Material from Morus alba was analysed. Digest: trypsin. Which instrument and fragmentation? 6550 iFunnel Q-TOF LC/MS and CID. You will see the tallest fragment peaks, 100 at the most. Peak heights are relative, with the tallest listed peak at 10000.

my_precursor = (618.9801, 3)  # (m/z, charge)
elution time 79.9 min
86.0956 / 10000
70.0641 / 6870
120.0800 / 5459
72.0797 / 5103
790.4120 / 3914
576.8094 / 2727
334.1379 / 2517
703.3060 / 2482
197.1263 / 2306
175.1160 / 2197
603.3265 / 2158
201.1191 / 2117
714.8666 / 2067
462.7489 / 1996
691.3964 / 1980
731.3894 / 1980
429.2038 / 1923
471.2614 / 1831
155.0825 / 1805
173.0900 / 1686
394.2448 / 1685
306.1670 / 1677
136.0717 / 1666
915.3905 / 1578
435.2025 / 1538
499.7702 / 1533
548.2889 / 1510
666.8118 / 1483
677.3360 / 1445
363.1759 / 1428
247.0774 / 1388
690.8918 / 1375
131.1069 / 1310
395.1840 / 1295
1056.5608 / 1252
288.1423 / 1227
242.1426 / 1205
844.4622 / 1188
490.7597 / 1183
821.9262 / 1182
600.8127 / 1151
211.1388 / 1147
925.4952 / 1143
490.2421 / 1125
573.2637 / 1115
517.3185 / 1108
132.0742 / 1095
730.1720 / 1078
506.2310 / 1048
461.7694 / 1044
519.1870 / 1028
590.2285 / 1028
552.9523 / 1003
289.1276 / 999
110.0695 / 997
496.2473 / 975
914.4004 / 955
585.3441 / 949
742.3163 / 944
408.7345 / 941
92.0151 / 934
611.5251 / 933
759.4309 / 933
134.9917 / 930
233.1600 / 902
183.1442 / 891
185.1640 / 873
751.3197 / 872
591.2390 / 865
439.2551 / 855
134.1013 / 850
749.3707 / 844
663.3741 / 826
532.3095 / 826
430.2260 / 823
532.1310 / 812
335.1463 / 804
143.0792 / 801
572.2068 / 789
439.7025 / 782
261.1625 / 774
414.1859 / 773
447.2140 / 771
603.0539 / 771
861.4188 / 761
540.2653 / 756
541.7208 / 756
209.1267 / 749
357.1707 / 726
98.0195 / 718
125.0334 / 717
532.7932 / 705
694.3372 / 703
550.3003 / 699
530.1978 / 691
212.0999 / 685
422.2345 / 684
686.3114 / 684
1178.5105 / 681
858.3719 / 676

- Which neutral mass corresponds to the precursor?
  1853.918 Da, the result of (m/z minus 1.00728) times 3.

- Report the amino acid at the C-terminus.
  Arginine, written R.

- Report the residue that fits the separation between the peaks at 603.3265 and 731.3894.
  The step is 128.0629; glutamine (Q) has residue mass 128.0586 and matches it.

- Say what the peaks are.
  175.1160	y1 +R
490.2421	y3 +EW
603.3265	y4 +I
731.3894	y5 +Q
844.4622	y6 +L
471.2614	y7^2 +P
499.7702	y8^2 +G
576.8094	y10^2 +PG
590.2285	b5
703.3060	b6 +L
914.4004	b9 +PGG
462.7489	y7-NH3^2
490.7597	y8-H2O^2
572.2068	b5-H2O
550.3003	int(PGGPLQ)
70.0641	Imm-P
72.0797	Imm-V
86.0956	Imm-L/I

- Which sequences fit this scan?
  NC[Carbamidomethyl]TVDLPGGPLQIEWR
How sure: 99%

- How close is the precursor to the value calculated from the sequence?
  Compared with the calculated m/z (618.9771), the error amounts to +4.9 ppm.